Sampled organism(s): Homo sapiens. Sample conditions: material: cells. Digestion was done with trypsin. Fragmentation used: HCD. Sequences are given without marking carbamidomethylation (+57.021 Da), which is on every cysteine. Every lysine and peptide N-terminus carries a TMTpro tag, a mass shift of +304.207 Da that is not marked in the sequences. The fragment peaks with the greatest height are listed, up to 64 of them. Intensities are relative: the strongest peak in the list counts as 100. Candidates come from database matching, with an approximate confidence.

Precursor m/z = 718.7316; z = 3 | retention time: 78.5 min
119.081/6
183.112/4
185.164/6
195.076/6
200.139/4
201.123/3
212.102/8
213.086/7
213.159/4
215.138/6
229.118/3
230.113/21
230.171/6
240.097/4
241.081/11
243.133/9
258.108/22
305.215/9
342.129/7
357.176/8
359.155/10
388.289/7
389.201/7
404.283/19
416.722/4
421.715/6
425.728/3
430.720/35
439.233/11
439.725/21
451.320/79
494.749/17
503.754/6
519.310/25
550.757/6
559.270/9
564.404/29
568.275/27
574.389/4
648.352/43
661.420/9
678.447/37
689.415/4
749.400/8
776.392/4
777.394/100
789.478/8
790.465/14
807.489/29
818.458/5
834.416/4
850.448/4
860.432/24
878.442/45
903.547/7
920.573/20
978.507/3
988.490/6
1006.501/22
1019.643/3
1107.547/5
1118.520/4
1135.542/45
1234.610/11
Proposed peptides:
1. VDEETQEVLENLK | 99%
Formula: C81[13C]14H158N18[15N]4O33; Theoretical neutral mass: 2153.1713 Da; Precursor mass error: +0.8 ppm; Matched intensity: 76%; Bond coverage: 12 of 12; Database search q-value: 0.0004; Taxon: Homo sapiens; Observed mass: 2153.173 Da
Matched peaks:
- 185.164: int(VL-CO)
- 201.123: int(EV-CO)
- 212.102: int(TQ-H2O)
- 213.159: int(VL)
- 215.138: int(LE-CO)
- 229.118: int(EV)
- 230.113: int(TQ)
- 240.097: int(QE-H2O)
- 243.133: int(LE)
- 258.108: int(QE)
- 305.215: tag ion
- 357.176: int(QEV)
- 359.155: int(ETQ)
- 404.283: b(1)+
- 451.320: y(1)+
- 519.310: b(2)+
- 564.404: y(2)+
- 648.352: b(3)+
- 661.420: y(3)-NH3+
- 678.447: y(3)+
- 749.400: a(4)+
- 777.394: b(4)+
- 789.478: y(4)-H2O+
- 790.465: y(4)-NH3+
- 807.489: y(4)+
- 850.448: a(5)+
- 860.432: b(5)-H2O+
- 878.442: b(5)+
- 903.547: y(5)-NH3+
- 920.573: y(5)+
- 978.507: a(6)+
- 988.490: b(6)-H2O+
- 1006.501: b(6)+
- 1019.643: y(6)+
- 1107.547: a(7)+
- 1118.520: b(7)-NH3+
- 1135.542: b(7)+
- 1234.610: b(8)+